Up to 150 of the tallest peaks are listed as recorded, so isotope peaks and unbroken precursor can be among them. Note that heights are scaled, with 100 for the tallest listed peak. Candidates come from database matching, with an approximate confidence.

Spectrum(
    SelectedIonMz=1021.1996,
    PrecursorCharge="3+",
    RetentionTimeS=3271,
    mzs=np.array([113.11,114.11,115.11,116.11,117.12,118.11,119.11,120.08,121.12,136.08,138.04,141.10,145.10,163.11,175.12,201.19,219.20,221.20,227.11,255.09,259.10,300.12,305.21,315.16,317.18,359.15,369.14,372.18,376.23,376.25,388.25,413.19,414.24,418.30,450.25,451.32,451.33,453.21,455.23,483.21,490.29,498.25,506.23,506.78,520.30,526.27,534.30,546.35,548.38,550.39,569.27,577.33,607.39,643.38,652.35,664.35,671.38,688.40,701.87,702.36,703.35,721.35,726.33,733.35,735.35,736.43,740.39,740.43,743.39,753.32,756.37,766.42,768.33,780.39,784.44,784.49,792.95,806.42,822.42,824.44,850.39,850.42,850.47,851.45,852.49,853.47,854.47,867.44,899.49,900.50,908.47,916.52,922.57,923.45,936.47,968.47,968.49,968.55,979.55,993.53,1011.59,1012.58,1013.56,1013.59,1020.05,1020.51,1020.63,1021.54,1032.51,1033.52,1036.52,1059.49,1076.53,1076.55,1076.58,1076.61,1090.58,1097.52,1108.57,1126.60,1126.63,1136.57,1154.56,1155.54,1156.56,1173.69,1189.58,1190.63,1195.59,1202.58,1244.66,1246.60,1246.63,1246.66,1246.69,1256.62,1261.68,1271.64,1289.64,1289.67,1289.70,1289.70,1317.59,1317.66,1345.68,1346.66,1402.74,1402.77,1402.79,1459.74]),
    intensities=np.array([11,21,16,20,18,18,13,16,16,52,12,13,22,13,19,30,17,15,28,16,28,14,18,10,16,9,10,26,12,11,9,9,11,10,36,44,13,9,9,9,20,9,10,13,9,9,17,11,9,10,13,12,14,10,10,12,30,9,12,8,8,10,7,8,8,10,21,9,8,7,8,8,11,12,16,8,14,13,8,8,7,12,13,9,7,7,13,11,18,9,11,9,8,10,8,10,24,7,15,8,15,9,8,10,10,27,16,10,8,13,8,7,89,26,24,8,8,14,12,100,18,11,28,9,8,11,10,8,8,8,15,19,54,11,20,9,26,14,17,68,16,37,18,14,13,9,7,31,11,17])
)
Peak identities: 175.12: y_1 +R; 490.29: y_4 +TTI; 577.33: y_5 +S; 850.42: y_7 +WS; 1076.53: y_9 +PE; 1246.63: y_11 +GL; 1345.68: y_12 +V; 1459.74: y_13 +N; 968.49: y_17++; 671.38: b_3 +[iTRAQ8plex]-TQH; 899.49: b_5 +LD; 450.25: b_5++; 506.78: b_6++ +L; 1126.63: b_7 +N; 1289.67: b_8 +Y; 1402.77: b_9 +L; 701.87: b_9++; 993.53: b_15++; 1059.49: y_9-NH3; 664.35: y_12-H2O++; 1271.64: b_8-H2O; 792.95: b_11-H2O++; 1190.63: b_18-H2O++; 643.38: a_3; 1261.68: a_8; 526.27: internal-LPEW; 136.08: immonium Y; 305.21: whole tag; 113.11: tag reporter; 114.11: tag reporter; 115.11: tag reporter; 116.11: tag reporter; 117.12: tag reporter; 118.11: tag reporter; 119.11: tag reporter; 900.50: b_5 13C
Best hit: [iTRAQ8plex]-TQHLDLNYLLSNVGLPEWSSTTIR (0.90)
Mass error: -13.6 ppm
Share of listed intensity explained: 34%
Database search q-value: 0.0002
From protein: glutamate synthase (ferredoxin) (Ahy_A06g026891, A0A445CLY7)
Position in protein: 1316-1339
Neutral mass: 3060.577 Da

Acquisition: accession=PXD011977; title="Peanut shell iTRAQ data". The origin of the sample is Arachis hypogaea. Conditions of this sample: run type: fraction series; material: shell; extract: high-pH reversed-phase peptide fraction; itraq channels: mixed treatment conditions. Protein cleavage by trypsin. MS instrument: TripleTOF 5600.